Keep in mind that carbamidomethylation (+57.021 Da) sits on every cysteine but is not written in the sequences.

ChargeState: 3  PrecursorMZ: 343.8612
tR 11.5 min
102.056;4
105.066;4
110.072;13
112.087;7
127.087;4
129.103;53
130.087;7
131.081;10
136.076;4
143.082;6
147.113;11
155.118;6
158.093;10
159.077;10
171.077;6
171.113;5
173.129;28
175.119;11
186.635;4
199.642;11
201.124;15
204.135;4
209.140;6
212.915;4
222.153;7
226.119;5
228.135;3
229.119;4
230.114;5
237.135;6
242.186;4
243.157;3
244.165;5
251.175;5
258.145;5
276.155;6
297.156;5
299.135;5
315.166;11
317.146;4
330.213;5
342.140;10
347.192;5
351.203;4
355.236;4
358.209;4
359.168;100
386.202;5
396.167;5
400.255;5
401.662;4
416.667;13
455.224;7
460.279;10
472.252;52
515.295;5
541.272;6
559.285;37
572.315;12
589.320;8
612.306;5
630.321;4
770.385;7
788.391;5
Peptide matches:
1. LKSAASLN(-nh3)SR [75%]
2. something else [25%]
Assigned peaks:
- 112.087: immonium R-NH3
- 131.081: int. SA-CO
- 143.082: int. AA
- 158.093: y1-NH3
- 159.077: int. SA
- 173.129: int. SL-CO
- 175.119: y1
- 201.124: int. SL
- 230.114: int. SAA
- 242.186: b2
- 317.146: int. SAAS
- 342.140: y3-NH3
- 358.209: int. KSAA
- 359.168: y3
- 400.255: b4
- 455.224: y4-NH3
- 472.252: y4
- 541.272: y5-H2O
- 559.285: y5
- 612.306: y6-H2O
- 630.321: y6
- 770.385: y8-H2O
- 788.391: y8

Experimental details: The study's record names Homo sapiens and Mus musculus. The sample: strain: SH-SY5Y; material: SH-SY5Y cells differentiated into neurons; genotype: wild type; treatment: anti-sacsin immunoprecipitation; extract: sacsin immunoprecipitation eluate; method: Q Exactive HF. Proteins were subjected to digestion with trypsin. Fragmentation | HCD.